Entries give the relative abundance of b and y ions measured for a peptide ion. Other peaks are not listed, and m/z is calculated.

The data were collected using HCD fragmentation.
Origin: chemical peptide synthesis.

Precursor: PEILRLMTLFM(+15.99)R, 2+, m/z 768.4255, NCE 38
{227.103, 100.0} b(2)
{175.119, 92.6} y(1)
{340.187, 52.2} b(3)
{1067.628, 38.5} b(9)
{1214.697, 32.8} b(10)
{609.372, 19.4} b(5)
{853.496, 15.3} b(7)
{954.544, 15.0} b(8)
{477.776, 14.3} b(8)++
{655.378, 7.0} y(10)++

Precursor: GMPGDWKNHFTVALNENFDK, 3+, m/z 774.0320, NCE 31
{1066.513, 100.0} y(18)++
{950.458, 95.6} y(8)
{147.113, 75.6} y(1)
{1150.574, 70.1} y(10)
{766.337, 68.7} y(6)
{1049.526, 64.4} y(9)
{879.421, 54.1} y(7)
{523.251, 35.4} y(4)
{652.294, 31.4} y(5)
{409.208, 27.9} y(3)
{262.140, 25.7} y(2)
{1017.987, 25.6} y(17)++
{931.963, 25.2} y(15)++
{189.069, 24.8} b(2)
{838.923, 18.9} y(14)++

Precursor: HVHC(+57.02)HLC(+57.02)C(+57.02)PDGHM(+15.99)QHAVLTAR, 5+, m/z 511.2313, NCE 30
{460.288, 100.0} y(4)
{559.356, 63.0} y(5)
{347.204, 38.5} y(3)
{237.135, 25.6} b(2)
{412.880, 22.1} y(11)+++
{630.393, 21.0} y(6)
{658.758, 20.6} b(10)++
{641.585, 19.7} b(15)+++
{724.857, 16.6} y(13)++
{552.718, 16.0} b(8)++
{175.119, 13.3} y(1)
{553.213, 12.2} b(13)+++
{472.703, 12.1} b(7)++
{336.145, 10.3} b(5)++
{521.777, 5.4} y(9)++
{671.283, 5.4} b(5)
{392.687, 5.0} b(6)++
{665.264, 4.4} b(16)+++
{246.156, 4.3} y(2)
{534.224, 4.2} b(4)
{618.817, 4.0} y(11)++

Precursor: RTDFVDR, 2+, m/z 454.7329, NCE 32
{175.119, 100.0} y(1)
{734.347, 57.2} b(6)
{373.183, 42.8} b(3)
{536.283, 40.1} y(4)
{752.357, 30.2} y(6)
{520.251, 21.5} b(4)
{619.320, 17.2} b(5)
{651.310, 11.8} y(5)
{290.146, 3.3} y(2)
{258.156, 2.7} b(2)
{389.214, 2.7} y(3)

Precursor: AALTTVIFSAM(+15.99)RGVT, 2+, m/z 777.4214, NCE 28
{997.514, 100.0} y(9)
{884.429, 86.5} y(8)
{737.361, 61.9} y(7)
{557.329, 38.2} b(6)
{1096.582, 29.8} y(10)
{357.213, 28.8} b(4)
{650.329, 26.3} y(6)
{256.166, 25.2} b(3)
{1197.630, 24.3} y(11)
{670.413, 15.0} b(7)
{668.358, 13.8} b(13)++
{1298.677, 13.0} y(12)
{458.261, 12.9} b(5)
{579.292, 12.7} y(5)
{432.257, 8.6} y(4)
{143.081, 7.8} b(2)
{639.847, 7.2} b(12)++
{1335.709, 5.2} b(13)
{817.482, 4.2} b(8)
{219.134, 3.0} y(2)
{120.066, 2.8} y(1)
{717.892, 2.6} b(14)++
{904.514, 1.8} b(9)
{1278.688, 1.5} b(12)
{1411.761, 1.0} y(13)
{1434.777, 0.9} b(14)
{649.842, 0.9} y(12)++
{499.260, 0.9} y(9)++
{442.718, 0.7} y(8)++
{276.155, 0.6} y(3)
{706.384, 0.5} y(13)++
{548.795, 0.5} y(10)++

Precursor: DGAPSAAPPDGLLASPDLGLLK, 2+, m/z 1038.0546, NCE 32
{753.432, 100.0} y(15)++
{1505.857, 79.7} y(15)
{755.466, 19.3} y(7)
{842.498, 17.9} y(8)
{570.252, 17.4} b(7)
{1408.805, 17.4} y(14)
{543.386, 13.0} y(5)
{1026.619, 11.9} y(10)
{499.215, 11.8} b(6)
{1311.752, 11.5} y(13)
{913.535, 10.6} y(9)
{1196.725, 10.5} y(12)
{147.113, 9.3} y(1)
{1576.895, 8.0} y(16)
{260.197, 7.9} y(2)
{428.178, 5.5} b(5)
{704.906, 5.0} y(14)++

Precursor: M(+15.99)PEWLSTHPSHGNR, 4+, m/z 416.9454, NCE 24
{496.736, 100.0} y(9)++
{667.327, 55.3} y(6)
{334.167, 53.9} y(6)++
{506.580, 42.0} y(13)+++
{553.279, 25.3} y(10)++
{402.697, 22.5} y(7)++
{346.183, 22.4} y(3)
{646.318, 21.7} y(11)++
{331.493, 20.1} y(9)+++
{453.220, 17.8} y(8)++
{369.188, 13.5} y(10)+++
{268.800, 11.8} y(7)+++
{560.217, 11.3} b(4)
{570.274, 10.3} y(5)
{710.839, 9.1} y(12)++
{483.242, 7.8} y(4)
{242.125, 7.1} y(4)++
{245.095, 6.8} b(2)
{374.138, 5.4} b(3)
{302.483, 5.0} y(8)+++
{285.641, 4.8} y(5)++
{673.301, 4.0} b(5)
{175.119, 4.0} y(1)
{431.215, 2.6} y(11)+++
{804.386, 2.3} y(7)
{992.466, 2.2} y(9)

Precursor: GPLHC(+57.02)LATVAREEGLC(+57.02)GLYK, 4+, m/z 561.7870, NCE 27
{748.382, 100.0} y(13)++
{648.324, 51.6} y(11)++
{697.858, 45.7} y(12)++
{749.376, 44.8} b(7)
{783.901, 29.6} y(14)++
{640.312, 16.2} y(5)
{746.372, 16.0} b(14)++
{697.356, 13.8} y(18)+++
{147.113, 11.8} y(1)
{678.339, 11.7} b(6)
{268.166, 10.9} b(3)
{480.282, 9.4} y(4)
{375.192, 9.3} b(7)++
{339.673, 8.8} b(6)++
{425.716, 7.7} b(8)++
{310.176, 7.4} y(2)
{155.081, 7.2} b(2)
{850.424, 7.0} b(8)
{320.660, 7.0} y(5)++
{499.257, 6.4} y(13)+++
{802.914, 6.2} b(15)++
{659.661, 5.9} y(17)+++
{920.458, 5.3} y(16)++
{405.224, 4.2} b(4)
{810.418, 3.2} y(7)
{612.806, 3.1} y(10)++
{729.706, 3.0} y(19)+++
{911.440, 2.5} b(17)++
{840.443, 2.4} y(15)++
{717.862, 2.4} b(13)++
{753.396, 2.2} y(6)

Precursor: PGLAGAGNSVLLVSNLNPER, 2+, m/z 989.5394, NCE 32
{829.416, 100.0} y(7)
{268.166, 91.7} b(3)
{1154.653, 80.6} y(10)
{1041.569, 73.4} y(9)
{928.485, 63.0} y(8)
{155.081, 58.0} b(2)
{1511.818, 56.4} y(14)
{401.214, 50.0} y(3)
{1639.876, 42.4} y(16)
{1253.721, 40.5} y(11)
{339.203, 35.8} b(4)
{1340.753, 28.7} y(12)
{467.261, 22.3} b(6)
{515.257, 22.2} y(4)
{742.384, 20.6} y(6)
{638.326, 18.8} b(8)
{937.510, 18.6} b(11)
{1454.796, 18.3} y(13)
{175.119, 17.1} y(1)
{824.426, 16.9} b(10)
{396.224, 16.4} b(5)
{1582.855, 16.0} y(15)
{524.283, 12.3} b(7)
{1710.913, 11.8} y(17)
{725.358, 10.8} b(9)
{628.341, 9.3} y(5)
{1050.594, 9.1} b(12)
{1149.663, 6.3} b(13)

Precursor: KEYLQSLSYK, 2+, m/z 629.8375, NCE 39
{147.113, 100.0} y(1)
{310.176, 39.6} y(2)
{597.324, 39.2} y(5)
{397.208, 37.2} y(3)
{258.145, 34.8} b(2)
{1001.530, 22.1} y(8)
{1130.573, 14.9} y(9)
{725.383, 14.6} y(6)
{838.467, 13.1} y(7)
{510.292, 10.3} y(4)

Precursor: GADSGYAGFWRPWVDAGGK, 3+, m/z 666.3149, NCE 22
{833.910, 100.0} y(15)++
{723.867, 94.1} y(13)++
{688.349, 78.7} y(12)++
{934.939, 74.8} y(17)++
{877.426, 64.8} y(16)++
{805.399, 58.3} y(14)++
{129.066, 33.7} b(2)
{244.093, 25.5} b(3)
{586.304, 20.6} y(10)++
{331.125, 15.6} b(4)
{829.420, 13.9} y(8)
{551.210, 12.4} b(6)
{659.838, 11.5} y(11)++
{332.193, 10.4} y(4)
{388.146, 8.7} b(5)
{493.264, 8.2} y(9)++
{147.113, 6.8} y(1)
{622.247, 6.8} b(7)
{584.762, 4.7} b(11)++

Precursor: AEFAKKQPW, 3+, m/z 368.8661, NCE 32
{302.150, 100.0} y(2)
{205.097, 35.5} y(1)
{201.087, 19.2} b(2)
{452.756, 15.9} y(7)++
{686.398, 14.3} y(5)
{379.221, 10.8} y(6)++
{757.436, 9.8} y(6)
{558.303, 9.5} y(4)
{343.703, 5.7} y(5)++
{348.155, 3.4} b(3)